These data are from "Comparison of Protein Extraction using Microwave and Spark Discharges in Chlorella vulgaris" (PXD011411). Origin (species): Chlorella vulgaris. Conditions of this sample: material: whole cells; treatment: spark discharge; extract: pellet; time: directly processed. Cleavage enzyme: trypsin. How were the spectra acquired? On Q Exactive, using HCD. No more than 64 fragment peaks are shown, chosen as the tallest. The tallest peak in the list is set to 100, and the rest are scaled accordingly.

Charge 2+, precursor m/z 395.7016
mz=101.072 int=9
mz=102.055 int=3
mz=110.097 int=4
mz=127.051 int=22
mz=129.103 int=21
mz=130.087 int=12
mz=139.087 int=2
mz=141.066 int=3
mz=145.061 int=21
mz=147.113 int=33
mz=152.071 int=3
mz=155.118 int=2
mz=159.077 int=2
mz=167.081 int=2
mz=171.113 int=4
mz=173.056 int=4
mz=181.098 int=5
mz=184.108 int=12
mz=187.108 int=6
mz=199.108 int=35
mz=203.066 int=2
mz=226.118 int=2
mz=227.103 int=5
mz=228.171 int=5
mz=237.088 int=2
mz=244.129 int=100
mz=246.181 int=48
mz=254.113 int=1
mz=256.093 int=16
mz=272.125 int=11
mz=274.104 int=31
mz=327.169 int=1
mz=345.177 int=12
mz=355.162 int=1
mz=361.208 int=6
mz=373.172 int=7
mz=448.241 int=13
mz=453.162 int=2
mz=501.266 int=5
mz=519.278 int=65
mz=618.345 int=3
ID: [+57.0215]-DVASDVK - 80%; or D[+57.0215]VASDVK - 5%
Measured neutral mass: 789.389 Da
Fragment ions, assuming the first: [(244.129, "a2"), (519.278, "y5"), (246.181, "y2"), (147.113, "y1"), (274.104, "internal ASD"), (145.061, "a1"), (129.103, "y1-18"), (256.093, "internal ASD-18"), (448.241, "y4"), (130.087, "y1-17"), (272.125, "b2"), (373.172, "internal VASD"), (361.208, "y3"), (501.266, "y5-18"), (228.171, "y2-18"), (171.113, "internal VA"), (173.056, "b1"), (141.066, "internal AS-18"), (618.345, "y6"), (159.077, "internal AS"), (203.066, "internal SD"), (254.113, "b2-18")]